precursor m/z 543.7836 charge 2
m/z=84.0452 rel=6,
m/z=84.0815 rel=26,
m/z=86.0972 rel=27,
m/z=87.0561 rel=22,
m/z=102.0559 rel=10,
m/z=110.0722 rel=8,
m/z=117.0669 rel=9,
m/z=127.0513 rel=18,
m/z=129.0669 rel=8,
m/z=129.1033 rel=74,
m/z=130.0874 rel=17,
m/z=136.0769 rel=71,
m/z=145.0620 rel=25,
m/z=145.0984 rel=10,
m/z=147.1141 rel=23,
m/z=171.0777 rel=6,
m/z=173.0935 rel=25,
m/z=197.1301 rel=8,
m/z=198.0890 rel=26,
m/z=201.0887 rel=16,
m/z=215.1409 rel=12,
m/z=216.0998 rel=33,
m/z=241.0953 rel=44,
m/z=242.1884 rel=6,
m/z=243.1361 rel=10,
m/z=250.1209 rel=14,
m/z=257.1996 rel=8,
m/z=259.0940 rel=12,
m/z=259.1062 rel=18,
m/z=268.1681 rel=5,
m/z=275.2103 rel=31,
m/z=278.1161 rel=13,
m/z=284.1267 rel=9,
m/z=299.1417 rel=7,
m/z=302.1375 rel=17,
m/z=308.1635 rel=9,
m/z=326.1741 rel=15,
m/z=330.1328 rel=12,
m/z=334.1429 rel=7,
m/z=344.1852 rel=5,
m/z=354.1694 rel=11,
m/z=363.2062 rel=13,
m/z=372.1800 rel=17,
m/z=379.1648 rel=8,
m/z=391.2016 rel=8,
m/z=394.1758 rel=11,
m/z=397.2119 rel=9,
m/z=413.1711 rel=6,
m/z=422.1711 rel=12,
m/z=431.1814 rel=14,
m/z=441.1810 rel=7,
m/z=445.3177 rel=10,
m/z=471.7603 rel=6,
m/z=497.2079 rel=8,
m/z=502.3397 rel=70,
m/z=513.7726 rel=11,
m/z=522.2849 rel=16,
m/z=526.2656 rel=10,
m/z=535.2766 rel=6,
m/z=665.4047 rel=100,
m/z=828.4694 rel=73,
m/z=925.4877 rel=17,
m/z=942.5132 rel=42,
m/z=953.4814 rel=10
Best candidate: [Acetyl]-TNYYGGIKK with an M+1 precursor
Reliability: 0.45
Runners-up: [Acetyl]-TN[Deamidated]YYGGIKK - 0.45
The extra dalton could be deamidation or an isotope peak.
Precursor neutral mass: 1085.553 Da (M+1 peak)
Ion assignments for the first candidate: 147.1141 -> y1 | 275.2103 -> y2 | 445.3177 -> y4 | 502.3397 -> y5 | 665.4047 -> y6 | 828.4694 -> y7 | 942.5132 -> y8 | 471.7603 -> y8(2+) | 129.1033 -> y1-H2O | 130.0874 -> y1-NH3 | 257.1996 -> y2-H2O | 925.4877 -> y8-NH3 | 278.1161 -> YGG internal | 391.2016 -> YGGI internal | 441.1810 -> NYY internal | 84.0815 -> immonium K-NH3 | 86.0972 -> immonium L/I | 87.0561 -> immonium N | 136.0769 -> immonium Y

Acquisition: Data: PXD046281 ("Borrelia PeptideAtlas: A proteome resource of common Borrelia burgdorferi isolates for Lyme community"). Derived from Borreliella burgdorferi. Sample conditions: run type: fraction series; strain: B31-5A4; extract: total proteome, high pH reversed-phase fractionation; fraction: fraction 8.